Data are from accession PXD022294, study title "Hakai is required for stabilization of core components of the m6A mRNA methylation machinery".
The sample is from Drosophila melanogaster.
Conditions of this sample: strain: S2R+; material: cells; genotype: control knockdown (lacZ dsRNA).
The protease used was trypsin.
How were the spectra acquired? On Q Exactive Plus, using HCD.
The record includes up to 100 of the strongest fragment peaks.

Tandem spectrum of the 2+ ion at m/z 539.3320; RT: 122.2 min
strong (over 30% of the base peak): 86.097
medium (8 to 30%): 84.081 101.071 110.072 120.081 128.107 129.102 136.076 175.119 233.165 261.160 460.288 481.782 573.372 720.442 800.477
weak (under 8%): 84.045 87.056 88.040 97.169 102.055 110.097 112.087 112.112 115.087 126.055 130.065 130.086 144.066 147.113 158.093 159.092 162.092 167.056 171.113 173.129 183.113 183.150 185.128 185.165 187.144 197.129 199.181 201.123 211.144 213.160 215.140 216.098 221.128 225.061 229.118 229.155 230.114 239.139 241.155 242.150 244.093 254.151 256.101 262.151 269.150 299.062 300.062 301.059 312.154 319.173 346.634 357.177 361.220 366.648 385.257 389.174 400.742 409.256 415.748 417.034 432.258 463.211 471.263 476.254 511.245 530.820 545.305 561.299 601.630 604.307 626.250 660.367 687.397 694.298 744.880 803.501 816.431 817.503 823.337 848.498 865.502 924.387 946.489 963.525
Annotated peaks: 175.119: y1 +R; 385.257: y3 +LP; 817.503: y6 +IYR; 409.256: y6^2; 261.160: b2 +FI; 158.093: y1-NH3; 687.397: y5-NH3; 800.477: y6-NH3; 400.742: y6-NH3^2; 233.165: a2; 530.820: parent-NH3^2; 86.097: imm. L/I; 112.087: imm. R-NH3; 120.081: imm. F; 136.076: imm. Y
Candidates:
1. FIIYRLPR (prob. 35%)
Observed mass: 1076.649 Da
Looks chimeric with: IDQFLVVSR, charge 2, m/z 538.81; its peaks: 229.118: b2; 262.151: y2; 357.177: b3; 361.220: y3; 460.288: y4; 573.372: y5; 720.442: y6; 848.498: y7; 963.525: y8